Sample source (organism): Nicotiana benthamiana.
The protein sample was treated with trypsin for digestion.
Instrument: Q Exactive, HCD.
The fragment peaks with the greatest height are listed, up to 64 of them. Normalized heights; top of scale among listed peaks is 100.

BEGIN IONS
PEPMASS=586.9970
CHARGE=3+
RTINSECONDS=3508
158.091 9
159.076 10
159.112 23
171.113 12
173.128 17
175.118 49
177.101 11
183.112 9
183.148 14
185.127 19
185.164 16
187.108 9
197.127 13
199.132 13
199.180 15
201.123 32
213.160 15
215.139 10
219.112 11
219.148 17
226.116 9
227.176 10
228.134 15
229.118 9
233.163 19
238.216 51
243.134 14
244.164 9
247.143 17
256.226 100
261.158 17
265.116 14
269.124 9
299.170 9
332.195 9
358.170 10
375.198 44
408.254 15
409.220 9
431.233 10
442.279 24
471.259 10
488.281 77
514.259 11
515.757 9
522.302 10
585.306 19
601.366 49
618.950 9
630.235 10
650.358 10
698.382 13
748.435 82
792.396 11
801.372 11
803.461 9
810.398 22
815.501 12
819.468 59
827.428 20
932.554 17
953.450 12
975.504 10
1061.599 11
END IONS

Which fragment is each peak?
158.091 y1-NH3; 159.076 internal AS; 175.118 y1; 185.127 internal AL; 199.180 internal LI-CO; 215.139 internal LE-CO; 219.112 internal AF; 227.176 internal LI; 228.134 b2; 233.163 internal FL-CO; 243.134 internal LE; 261.158 internal FL; 299.170 b3; 332.195 internal LAF; 358.170 y3-NH3; 375.198 y3; 471.259 y4-NH3; 488.281 y4; 514.259 b5; 522.302 y9-H2O++; 585.306 b6; 601.366 y5; 698.382 b7; 748.435 y6; 810.398 b8-NH3; 819.468 y7; 827.428 b8; 932.554 y8; 1061.599 y9

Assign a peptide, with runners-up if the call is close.
LNASQALELAFLIAER
Confidence: 0.99
Next best: -

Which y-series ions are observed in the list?
y1, y3, y4, y5, y6, y7, y8 and y9.

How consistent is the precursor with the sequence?
Using the theoretical m/z of 586.9965, one obtains an error of +0.9 ppm.

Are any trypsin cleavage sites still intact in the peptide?
Count: 0.

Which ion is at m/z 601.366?
m/z 601.366 is assigned as y5, that is, the last 5 residues (LIAER), charge 1+.